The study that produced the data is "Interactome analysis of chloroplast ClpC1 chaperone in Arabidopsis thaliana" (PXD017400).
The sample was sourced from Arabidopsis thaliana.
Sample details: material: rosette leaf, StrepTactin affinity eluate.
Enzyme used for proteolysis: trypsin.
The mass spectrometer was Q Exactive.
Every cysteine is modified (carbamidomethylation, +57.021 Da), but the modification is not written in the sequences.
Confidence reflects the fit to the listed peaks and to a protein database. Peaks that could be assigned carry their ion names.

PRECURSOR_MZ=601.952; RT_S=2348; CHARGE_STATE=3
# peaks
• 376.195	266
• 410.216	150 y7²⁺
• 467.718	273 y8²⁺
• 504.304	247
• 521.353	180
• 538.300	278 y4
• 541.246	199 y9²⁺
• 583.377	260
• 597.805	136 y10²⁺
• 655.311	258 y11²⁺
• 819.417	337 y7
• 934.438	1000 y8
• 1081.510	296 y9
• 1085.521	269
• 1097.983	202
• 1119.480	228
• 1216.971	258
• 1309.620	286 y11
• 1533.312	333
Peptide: SM(+15.99)FLDLFN(+0.98)GSHSYLR, fairly high
Elemental formula: C81H118N20O25S
Monoisotopic mass: 1802.8298 Da
Intensity explained: 59%
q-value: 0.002
Observed mass: 1802.834 Da
Stretches of unproven order: S1-L4, G9-H11, S12-R15